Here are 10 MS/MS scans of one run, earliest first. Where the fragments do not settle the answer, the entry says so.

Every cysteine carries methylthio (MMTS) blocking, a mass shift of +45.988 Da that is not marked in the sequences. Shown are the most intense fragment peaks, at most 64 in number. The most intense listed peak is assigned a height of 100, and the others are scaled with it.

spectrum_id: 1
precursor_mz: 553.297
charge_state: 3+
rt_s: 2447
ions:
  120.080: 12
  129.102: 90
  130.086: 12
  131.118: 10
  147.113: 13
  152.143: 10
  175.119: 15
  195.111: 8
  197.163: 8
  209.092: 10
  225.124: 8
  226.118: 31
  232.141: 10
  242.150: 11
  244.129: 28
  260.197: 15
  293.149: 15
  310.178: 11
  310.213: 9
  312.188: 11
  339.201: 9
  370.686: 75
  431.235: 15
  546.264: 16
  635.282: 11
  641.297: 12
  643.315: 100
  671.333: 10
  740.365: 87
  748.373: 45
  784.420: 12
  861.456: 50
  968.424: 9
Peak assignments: no ion series assigned
Putative IDs: unidentified

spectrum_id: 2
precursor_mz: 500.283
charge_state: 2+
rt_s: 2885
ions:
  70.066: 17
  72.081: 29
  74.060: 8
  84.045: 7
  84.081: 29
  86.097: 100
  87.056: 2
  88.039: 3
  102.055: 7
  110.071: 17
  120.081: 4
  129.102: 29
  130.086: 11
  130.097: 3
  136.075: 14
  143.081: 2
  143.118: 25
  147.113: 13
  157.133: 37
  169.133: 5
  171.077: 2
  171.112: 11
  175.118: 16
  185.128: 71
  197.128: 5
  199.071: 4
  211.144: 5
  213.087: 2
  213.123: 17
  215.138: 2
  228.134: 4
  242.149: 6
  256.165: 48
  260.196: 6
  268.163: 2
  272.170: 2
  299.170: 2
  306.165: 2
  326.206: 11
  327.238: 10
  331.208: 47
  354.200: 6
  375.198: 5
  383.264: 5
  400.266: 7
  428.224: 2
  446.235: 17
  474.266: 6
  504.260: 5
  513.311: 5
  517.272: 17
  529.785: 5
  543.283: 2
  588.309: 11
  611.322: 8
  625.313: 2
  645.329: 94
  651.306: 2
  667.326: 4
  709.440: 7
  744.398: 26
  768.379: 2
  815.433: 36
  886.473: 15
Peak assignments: no ion series assigned
Putative IDs: none found

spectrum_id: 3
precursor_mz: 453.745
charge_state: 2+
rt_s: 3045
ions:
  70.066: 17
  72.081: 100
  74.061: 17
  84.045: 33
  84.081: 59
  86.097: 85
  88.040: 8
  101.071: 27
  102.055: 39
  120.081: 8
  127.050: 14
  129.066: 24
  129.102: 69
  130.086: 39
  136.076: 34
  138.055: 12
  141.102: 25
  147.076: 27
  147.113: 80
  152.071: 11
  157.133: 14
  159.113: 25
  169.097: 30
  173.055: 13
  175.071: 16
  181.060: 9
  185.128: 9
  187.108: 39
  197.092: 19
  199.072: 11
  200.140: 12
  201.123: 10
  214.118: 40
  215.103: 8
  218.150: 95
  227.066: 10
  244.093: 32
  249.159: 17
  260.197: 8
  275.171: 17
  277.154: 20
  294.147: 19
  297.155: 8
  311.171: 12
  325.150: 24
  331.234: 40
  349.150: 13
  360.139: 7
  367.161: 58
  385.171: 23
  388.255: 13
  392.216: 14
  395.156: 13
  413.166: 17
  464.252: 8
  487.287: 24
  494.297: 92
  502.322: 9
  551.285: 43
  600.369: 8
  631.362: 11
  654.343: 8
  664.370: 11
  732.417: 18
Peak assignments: y1 147.113; y2 260.197; y4 502.322; y5 631.362; y6 732.417; b2 175.071; y1-H2O 129.102; y1-NH3 130.086; a2 147.076; immonium T 74.061; immonium E-H2O 84.045; immonium K-NH3 84.081; immonium L/I 86.097; immonium E 102.055
Putative IDs:
* SSTEELIK: favoured, 75%

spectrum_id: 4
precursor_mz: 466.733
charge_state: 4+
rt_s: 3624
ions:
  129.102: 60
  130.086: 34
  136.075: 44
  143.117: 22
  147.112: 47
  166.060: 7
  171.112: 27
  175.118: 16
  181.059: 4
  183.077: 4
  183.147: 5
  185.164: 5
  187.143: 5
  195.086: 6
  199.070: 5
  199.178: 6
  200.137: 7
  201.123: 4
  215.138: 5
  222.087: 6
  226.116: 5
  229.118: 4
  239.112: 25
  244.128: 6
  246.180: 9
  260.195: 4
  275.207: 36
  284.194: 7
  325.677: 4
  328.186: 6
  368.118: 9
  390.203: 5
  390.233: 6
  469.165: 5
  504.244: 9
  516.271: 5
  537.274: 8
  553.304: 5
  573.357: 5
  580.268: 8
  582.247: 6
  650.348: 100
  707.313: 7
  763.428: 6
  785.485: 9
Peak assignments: y1 147.112; y2 246.180; y5 573.357; b2 239.112; b4 469.165; b5 582.247; y1-H2O 129.102; y1-NH3 130.086; internal-DIV 328.186; internal-HDD 368.118
Putative IDs:
* THDDIVHDDDKDVLVK: probable, 90%
Backbone bonds with an ion: 6 of 15
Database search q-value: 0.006

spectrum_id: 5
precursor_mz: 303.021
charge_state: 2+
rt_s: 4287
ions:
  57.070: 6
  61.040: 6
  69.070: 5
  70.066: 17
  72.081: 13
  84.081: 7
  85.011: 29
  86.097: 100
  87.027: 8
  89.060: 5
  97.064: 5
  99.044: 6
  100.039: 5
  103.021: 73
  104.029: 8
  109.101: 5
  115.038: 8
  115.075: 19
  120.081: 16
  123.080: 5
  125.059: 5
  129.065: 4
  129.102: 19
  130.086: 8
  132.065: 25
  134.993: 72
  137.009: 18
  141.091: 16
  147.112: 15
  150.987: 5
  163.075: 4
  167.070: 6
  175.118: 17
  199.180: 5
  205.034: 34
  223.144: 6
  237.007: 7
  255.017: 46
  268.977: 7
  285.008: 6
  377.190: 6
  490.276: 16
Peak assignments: no ion series assigned
Putative IDs: unassigned

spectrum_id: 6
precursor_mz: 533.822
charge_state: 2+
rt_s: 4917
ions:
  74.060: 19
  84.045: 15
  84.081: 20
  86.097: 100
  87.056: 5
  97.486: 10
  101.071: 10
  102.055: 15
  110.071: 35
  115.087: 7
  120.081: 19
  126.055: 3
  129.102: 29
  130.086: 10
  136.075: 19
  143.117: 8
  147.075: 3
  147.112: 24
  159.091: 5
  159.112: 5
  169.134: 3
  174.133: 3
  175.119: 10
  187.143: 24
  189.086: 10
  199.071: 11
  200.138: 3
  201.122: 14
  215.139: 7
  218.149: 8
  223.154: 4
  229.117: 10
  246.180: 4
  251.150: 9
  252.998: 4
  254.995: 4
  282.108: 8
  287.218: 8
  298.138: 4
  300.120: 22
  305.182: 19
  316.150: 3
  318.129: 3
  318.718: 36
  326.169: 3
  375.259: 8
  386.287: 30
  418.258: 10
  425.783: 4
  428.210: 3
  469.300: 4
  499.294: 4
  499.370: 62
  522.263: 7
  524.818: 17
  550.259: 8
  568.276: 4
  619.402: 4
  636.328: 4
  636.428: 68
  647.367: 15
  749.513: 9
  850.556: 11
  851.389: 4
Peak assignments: no ion series assigned
Putative IDs: unidentified

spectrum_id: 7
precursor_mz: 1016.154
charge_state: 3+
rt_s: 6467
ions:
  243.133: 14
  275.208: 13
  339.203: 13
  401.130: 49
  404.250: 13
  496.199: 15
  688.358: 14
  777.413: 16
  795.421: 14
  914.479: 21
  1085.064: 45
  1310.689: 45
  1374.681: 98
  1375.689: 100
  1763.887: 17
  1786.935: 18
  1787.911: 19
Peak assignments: no ion series assigned
Putative IDs: no peptide assigned

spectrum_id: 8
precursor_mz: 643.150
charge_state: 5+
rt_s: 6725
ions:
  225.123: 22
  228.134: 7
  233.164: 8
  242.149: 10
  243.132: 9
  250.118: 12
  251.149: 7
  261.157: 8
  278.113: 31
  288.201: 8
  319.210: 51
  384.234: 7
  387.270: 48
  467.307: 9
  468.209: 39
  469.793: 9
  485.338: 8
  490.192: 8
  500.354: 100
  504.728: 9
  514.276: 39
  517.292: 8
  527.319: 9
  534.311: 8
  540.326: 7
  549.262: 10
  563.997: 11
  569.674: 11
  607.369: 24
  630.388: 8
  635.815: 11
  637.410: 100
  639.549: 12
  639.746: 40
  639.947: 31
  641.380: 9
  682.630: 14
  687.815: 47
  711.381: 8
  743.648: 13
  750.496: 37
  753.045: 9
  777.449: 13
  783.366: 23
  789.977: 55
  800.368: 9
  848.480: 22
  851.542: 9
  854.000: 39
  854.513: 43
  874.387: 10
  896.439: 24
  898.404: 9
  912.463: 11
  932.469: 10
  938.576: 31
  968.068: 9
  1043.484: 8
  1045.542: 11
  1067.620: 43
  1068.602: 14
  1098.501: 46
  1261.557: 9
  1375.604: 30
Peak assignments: no ion series assigned
Putative IDs: none found

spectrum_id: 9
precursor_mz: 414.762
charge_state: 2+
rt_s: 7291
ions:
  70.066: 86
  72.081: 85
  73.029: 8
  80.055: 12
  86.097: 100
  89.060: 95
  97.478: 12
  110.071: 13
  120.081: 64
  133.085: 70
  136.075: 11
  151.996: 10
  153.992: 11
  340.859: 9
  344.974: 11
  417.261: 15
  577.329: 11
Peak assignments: no ion series assigned
Putative IDs: none found

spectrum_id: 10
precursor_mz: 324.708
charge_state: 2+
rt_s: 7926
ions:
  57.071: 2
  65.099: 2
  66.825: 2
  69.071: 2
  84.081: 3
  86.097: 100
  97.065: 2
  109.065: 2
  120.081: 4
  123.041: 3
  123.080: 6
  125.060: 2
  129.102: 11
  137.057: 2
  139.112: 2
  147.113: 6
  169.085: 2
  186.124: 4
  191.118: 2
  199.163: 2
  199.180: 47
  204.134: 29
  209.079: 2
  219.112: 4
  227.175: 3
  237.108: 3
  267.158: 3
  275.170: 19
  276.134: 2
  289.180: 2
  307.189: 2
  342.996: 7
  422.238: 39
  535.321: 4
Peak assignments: no ion series assigned
Putative IDs: no reliable match

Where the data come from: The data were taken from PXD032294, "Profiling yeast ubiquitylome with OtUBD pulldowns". Species sampled: Saccharomyces cerevisiae. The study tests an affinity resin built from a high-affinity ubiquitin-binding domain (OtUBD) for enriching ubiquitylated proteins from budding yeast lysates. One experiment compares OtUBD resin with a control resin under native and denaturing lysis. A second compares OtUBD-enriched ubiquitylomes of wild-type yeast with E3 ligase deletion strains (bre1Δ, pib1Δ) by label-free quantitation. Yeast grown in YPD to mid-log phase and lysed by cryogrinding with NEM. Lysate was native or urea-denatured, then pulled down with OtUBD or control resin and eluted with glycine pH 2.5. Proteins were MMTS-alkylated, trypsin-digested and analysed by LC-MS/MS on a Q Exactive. Sample conditions: material: whole cell lysate, affinity pulldown eluate; medium: YPD; time: mid-exponential phase. The digestion used trypsin. Data were collected on Q Exactive.